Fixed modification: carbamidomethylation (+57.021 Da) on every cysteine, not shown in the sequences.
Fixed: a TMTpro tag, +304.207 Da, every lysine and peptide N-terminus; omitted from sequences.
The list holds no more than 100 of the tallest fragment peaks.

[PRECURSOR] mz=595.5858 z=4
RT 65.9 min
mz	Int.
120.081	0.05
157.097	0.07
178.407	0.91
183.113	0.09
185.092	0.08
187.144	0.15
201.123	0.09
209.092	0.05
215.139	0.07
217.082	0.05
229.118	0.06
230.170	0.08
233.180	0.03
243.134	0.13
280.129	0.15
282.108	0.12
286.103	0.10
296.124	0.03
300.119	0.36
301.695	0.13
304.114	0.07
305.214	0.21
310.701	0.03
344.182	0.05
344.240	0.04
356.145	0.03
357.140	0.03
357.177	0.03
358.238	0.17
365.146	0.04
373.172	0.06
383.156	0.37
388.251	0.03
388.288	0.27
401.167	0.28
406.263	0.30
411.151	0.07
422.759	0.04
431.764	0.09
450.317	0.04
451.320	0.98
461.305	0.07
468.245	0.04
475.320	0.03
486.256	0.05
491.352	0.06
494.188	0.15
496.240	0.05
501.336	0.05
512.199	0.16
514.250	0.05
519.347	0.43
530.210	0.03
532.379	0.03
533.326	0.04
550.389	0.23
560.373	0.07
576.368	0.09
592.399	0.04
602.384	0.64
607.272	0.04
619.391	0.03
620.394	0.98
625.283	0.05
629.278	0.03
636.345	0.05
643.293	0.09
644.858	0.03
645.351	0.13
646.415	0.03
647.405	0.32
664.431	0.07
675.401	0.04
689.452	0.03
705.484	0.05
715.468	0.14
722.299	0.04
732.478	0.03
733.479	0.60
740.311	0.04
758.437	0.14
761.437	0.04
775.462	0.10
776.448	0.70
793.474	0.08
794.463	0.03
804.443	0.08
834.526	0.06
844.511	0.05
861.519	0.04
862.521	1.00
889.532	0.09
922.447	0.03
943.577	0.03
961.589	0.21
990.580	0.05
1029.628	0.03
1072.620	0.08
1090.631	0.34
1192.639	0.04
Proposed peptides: unknown
Observed mass: 2378.314 Da

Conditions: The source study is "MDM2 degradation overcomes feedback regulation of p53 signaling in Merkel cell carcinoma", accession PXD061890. Organism of origin: Homo sapiens. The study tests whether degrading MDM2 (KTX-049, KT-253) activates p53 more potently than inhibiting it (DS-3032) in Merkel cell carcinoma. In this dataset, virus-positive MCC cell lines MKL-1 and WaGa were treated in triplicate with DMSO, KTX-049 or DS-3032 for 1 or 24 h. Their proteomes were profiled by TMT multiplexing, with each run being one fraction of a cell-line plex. The peptides result from digestion with trypsin. Which instrument and fragmentation? Orbitrap Fusion Lumos and HCD.